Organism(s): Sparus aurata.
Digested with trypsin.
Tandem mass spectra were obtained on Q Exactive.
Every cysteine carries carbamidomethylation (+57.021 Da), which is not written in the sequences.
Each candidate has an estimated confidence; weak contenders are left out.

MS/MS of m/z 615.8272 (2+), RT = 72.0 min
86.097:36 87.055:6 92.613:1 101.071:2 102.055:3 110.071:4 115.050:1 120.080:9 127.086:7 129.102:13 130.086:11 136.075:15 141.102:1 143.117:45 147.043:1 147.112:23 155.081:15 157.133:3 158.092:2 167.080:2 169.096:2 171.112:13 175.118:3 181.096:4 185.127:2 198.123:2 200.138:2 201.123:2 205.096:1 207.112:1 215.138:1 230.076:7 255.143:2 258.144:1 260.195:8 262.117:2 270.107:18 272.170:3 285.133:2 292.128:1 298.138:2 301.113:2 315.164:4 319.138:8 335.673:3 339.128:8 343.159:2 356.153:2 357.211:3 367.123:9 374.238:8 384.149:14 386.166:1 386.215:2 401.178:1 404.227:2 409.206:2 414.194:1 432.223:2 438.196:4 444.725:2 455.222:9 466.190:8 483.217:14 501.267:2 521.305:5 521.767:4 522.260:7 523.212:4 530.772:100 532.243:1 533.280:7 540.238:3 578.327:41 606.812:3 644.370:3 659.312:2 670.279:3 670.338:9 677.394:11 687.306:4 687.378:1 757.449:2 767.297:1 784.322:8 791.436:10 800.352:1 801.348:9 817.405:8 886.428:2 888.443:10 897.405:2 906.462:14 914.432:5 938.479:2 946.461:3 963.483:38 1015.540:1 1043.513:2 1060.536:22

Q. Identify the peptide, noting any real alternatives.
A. AVPGDNVGFNIK
Conf.: 99%

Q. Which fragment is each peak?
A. 147.112 is y1; 260.195 is y2; 374.238 is y3; 521.305 is y4; 578.327 is y5; 677.394 is y6; 791.436 is y7; 906.462 is y8; 963.483 is y9; 1060.536 is y10; 530.772 is y10(2+); 171.112 is b2; 129.102 is y1-18; 130.086 is y1-17; 357.211 is y3-17; 444.725 is y8-18(2+); 946.461 is y9-17; 1043.513 is y10-17; 521.767 is y10-18(2+); 522.260 is y10-17(2+); 143.117 is a2; 127.086 is internal PG-28; 155.081 is internal PG; 205.096 is internal GF; 230.076 is internal DN; 262.117 is internal FN; 270.107 is internal PGD; 319.138 is internal GFN; 384.149 is internal PGDN; 386.166 is internal GDNV; 432.223 is internal GFNI; 483.217 is internal PGDNV; 540.238 is internal PGDNVG; 86.097 is immonium L/I; 87.055 is immonium N; 120.080 is immonium F